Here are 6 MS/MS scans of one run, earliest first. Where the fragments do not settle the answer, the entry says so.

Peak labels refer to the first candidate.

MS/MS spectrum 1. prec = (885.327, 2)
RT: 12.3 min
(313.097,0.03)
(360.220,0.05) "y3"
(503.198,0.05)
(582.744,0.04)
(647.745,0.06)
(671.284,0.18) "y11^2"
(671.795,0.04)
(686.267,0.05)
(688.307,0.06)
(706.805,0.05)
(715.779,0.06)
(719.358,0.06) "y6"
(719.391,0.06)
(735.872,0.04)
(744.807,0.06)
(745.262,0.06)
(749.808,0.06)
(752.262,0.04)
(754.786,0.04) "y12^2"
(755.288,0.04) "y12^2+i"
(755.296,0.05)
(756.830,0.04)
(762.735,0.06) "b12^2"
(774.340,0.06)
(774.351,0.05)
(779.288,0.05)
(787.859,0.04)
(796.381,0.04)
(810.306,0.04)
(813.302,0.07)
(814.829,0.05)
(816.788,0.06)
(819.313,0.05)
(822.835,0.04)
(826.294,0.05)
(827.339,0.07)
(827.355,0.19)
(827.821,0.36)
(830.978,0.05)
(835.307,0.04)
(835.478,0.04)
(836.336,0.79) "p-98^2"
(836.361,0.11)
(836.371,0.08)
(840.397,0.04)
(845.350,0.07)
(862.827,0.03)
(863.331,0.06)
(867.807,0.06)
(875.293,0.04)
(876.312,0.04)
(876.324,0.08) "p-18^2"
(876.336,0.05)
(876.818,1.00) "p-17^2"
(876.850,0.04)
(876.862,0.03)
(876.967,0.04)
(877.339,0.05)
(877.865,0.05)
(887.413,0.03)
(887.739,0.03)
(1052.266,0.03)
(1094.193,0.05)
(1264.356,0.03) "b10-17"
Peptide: C[Carbamidomethyl]TS[Phospho]PRSS[Phospho]DTEENVK [toss-up]; else C[Carbamidomethyl]TS[Phospho]PRS[Phospho]SDTEENVK [long shot]
The doubt is over which residue is modified.
Neutral mass: 1768.639 Da

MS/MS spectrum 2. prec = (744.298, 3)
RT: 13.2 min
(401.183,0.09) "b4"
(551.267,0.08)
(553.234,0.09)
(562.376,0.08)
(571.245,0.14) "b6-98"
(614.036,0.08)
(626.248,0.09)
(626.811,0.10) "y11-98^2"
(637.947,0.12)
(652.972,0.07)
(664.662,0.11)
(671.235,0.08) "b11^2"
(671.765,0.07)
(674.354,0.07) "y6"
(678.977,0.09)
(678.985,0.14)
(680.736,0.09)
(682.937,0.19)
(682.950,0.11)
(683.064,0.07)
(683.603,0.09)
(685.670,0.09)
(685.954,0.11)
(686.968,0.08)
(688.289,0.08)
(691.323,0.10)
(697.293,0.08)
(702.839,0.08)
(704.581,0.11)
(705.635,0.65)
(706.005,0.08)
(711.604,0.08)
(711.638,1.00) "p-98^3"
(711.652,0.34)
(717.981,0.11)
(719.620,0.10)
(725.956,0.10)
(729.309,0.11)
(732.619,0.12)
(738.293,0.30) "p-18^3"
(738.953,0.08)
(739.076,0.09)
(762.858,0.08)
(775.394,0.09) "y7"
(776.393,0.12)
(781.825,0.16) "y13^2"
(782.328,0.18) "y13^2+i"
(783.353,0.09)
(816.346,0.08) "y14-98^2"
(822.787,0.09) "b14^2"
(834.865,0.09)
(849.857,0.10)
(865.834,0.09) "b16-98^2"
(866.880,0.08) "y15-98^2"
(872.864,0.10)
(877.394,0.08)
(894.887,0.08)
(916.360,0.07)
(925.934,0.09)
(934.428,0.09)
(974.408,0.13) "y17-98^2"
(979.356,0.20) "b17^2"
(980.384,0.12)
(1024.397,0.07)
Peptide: GQSQTS[Phospho]PDHRS[Phospho]DTSSPEVR [very likely]
PTMs: phosphorylation on S6 and phosphorylation on S11
Calculated mass: 2229.8689 Da
Neutral mass: 2229.872 Da

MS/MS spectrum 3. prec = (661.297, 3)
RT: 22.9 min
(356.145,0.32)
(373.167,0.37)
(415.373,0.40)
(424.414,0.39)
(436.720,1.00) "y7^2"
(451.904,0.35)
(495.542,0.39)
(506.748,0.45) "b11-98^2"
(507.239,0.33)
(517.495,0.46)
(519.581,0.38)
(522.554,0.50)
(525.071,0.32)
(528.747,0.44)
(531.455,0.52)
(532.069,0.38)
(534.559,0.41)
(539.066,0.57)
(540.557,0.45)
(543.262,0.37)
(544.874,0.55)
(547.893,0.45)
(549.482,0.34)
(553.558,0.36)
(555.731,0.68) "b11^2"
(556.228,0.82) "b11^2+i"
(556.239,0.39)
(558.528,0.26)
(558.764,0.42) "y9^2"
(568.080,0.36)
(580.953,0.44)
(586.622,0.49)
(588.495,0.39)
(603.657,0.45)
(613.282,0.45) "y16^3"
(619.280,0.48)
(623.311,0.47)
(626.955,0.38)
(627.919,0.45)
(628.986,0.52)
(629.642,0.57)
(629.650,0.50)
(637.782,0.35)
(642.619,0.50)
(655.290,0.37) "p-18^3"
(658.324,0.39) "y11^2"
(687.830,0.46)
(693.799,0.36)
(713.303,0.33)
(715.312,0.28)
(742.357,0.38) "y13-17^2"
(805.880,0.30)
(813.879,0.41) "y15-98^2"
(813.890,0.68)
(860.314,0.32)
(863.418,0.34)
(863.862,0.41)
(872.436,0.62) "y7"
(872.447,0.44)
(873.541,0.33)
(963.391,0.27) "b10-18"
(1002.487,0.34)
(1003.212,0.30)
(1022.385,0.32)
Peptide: GSLGS[Phospho]QGAKDEPEEELQK [toss-up]; else GS[Phospho]LGSQGAKDEPEEELQK [long shot]
The doubt is over which residue is modified.
Neutral mass: 1980.869 Da

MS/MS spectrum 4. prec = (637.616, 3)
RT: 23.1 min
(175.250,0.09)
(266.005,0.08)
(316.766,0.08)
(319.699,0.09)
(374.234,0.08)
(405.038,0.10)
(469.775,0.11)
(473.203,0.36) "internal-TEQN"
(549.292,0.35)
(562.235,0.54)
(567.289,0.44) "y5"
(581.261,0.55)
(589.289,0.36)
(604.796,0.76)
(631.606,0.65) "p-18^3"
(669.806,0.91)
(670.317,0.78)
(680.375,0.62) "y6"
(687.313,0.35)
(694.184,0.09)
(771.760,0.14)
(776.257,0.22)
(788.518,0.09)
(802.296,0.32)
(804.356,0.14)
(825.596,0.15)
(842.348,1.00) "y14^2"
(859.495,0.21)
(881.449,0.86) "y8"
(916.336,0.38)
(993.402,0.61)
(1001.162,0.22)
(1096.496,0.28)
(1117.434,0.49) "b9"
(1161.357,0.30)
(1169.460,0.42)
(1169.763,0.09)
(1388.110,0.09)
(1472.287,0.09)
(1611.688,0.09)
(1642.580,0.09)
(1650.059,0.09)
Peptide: NLTEQNSY[Phospho]SNIPHEGK [toss-up]; else NLTEQNS[Phospho]YSNIPHEGK [long shot]; else NLT[Phospho]EQNSYSNIPHEGK [long shot]
The doubt is over which residue is modified.
Neutral mass: 1909.826 Da

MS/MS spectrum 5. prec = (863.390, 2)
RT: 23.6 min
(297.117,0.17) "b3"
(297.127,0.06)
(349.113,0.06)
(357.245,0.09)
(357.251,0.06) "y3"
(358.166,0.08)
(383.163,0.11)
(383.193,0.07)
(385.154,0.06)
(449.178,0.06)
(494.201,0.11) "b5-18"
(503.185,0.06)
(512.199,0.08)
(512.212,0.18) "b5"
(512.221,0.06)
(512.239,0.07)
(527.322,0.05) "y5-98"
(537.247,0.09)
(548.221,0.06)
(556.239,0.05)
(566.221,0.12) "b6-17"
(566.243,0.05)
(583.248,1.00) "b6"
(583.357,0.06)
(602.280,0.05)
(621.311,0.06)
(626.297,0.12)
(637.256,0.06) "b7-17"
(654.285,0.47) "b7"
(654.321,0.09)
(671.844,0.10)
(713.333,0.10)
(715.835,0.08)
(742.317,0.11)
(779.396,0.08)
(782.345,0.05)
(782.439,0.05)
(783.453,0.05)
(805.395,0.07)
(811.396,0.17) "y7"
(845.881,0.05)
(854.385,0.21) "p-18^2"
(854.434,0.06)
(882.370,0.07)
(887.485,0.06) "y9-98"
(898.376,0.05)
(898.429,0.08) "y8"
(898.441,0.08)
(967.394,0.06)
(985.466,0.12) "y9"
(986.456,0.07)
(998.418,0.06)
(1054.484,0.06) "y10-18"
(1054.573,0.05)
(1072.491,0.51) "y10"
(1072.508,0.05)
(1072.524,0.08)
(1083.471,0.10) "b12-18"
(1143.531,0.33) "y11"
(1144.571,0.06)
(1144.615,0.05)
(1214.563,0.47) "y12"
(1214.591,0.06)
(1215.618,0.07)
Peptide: [Gln->pyro-Glu]-QGQSQAASSSSVTS[Phospho]PIK [very likely]; else [Gln->pyro-Glu]-QGQSQAASSSSVT[Phospho]SPIK [long shot]
The doubt is over which residue is modified.
PTMs: cyclisation to pyroglutamate on the N-terminus and phosphorylation on S14
Calculated mass: 1724.7618 Da
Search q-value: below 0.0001
Neutral mass: 1724.765 Da

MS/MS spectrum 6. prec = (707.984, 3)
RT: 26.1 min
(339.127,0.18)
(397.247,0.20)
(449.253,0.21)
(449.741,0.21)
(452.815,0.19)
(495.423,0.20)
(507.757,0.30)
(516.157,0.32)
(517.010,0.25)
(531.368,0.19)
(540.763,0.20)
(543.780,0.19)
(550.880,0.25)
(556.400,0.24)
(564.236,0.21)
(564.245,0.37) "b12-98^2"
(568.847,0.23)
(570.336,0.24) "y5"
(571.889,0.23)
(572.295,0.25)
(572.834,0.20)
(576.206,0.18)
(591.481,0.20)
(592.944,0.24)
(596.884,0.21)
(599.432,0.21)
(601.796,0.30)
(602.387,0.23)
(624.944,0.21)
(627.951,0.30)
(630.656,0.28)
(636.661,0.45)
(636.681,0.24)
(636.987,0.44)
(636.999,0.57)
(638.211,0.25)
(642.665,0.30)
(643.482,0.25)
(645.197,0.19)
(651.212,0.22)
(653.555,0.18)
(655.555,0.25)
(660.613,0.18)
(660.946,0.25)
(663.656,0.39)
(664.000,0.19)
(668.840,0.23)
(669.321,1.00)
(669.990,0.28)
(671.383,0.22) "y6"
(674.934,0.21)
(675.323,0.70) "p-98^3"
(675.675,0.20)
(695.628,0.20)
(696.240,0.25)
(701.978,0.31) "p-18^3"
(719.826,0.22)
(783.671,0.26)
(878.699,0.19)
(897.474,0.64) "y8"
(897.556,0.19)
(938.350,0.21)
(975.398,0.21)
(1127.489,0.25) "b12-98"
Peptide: ASAGHVAVS[Phospho]S[Phospho]PTPETGPLQR [long shot]; else AS[Phospho]AGHVAVS[Phospho]SPTPETGPLQR [long shot]; else AS[Phospho]AGHVAVSS[Phospho]PTPETGPLQR [long shot]; else ASAGHVAVS[Phospho]SPT[Phospho]PETGPLQR [long shot]
The doubt is over which residue is modified.
Neutral mass: 2120.930 Da

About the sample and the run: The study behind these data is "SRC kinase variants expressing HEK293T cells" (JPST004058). Sample origin: Homo sapiens. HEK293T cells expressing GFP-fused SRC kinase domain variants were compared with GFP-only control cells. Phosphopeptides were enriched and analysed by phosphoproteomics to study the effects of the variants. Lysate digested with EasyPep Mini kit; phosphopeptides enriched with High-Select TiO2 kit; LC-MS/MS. Recorded for this sample: strain: HEK293T; material: cell lysate; extract: TiO2 phosphopeptide enrichment; genotype: GFP only (control). The digestion used trypsin.